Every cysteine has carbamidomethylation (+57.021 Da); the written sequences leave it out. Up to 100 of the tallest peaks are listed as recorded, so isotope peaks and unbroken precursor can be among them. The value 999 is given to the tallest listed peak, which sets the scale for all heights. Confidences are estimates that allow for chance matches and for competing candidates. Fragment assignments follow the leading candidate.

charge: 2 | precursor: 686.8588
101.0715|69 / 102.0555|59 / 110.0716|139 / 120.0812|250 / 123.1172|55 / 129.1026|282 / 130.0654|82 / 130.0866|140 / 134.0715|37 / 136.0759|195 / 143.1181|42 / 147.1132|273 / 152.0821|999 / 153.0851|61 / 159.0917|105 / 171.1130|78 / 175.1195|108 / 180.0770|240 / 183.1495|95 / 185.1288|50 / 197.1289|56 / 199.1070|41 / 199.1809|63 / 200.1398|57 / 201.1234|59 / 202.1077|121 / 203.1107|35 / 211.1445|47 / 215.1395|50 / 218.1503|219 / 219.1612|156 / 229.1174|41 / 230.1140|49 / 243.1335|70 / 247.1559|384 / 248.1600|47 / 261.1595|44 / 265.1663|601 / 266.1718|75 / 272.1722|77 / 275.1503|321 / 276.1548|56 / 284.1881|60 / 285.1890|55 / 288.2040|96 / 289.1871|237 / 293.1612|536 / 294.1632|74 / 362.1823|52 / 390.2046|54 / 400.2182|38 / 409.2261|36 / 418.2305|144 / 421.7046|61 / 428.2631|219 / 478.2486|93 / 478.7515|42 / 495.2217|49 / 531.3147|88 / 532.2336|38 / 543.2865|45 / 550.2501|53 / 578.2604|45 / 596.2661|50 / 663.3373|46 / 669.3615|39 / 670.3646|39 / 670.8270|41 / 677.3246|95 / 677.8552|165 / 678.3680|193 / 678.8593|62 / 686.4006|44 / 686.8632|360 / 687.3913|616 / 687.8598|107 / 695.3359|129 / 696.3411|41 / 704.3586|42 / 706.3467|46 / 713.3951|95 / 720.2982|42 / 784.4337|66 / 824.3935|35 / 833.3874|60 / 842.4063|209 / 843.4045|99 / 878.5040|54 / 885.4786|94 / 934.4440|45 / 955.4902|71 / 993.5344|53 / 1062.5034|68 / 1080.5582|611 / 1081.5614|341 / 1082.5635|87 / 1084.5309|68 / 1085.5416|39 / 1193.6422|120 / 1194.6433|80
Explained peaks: 147.1132 y1, 218.1503 y2, 289.1871 y3, 418.2305 y4, 531.3147 y5, 878.5040 y8, 993.5344 y9, 1080.5582 y10, 1193.6422 y11, 180.0770 b1, 293.1612 b2, 495.2217 b4, 596.2661 b5, 695.3359 b6, 842.4063 b7, 421.7046 b7(2+), 955.4902 b8, 478.2486 b8(2+), 1084.5309 b9, 129.1026 y1-H2O, 130.0866 y1-NH3, 200.1398 y2-H2O, 201.1234 y2-NH3, 400.2182 y4-H2O, 275.1503 b2-H2O, 362.1823 b3-H2O, 578.2604 b5-H2O, 677.3246 b6-H2O, 824.3935 b7-H2O, 152.0821 a1, 265.1663 a2, 677.8552 precursor-H2O(2+), 686.8632 precursor(2+), 215.1395 internal-LE-CO, 243.1335 internal-LE, 261.1595 internal-FL, 390.2046 internal-FLE, 102.0555 Imm-E, 110.0716 Imm-H, 120.0812 Imm-F, 153.0851 a1+i, 266.1718 a2+i, 276.1548 b2-H2O+i, 294.1632 b2+i, 478.7515 b8(2+)+i, 696.3411 b6+i, 843.4045 b7+i, 1081.5614 y10+i, 1082.5635 y10+2i, 1085.5416 b9+i, 1194.6433 y11+i
Proposed peptides: {"(+42.01)-HISDTVFLEAAK": 0.80}
Neutral mass: 1371.703 Da

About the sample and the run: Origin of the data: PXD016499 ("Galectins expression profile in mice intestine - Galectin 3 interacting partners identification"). The sample was prepared from Mus musculus. Experimental condition: strain: C57BL/6; material: jejunum enterocytes. The digestion used trypsin. Fragmentation | HCD.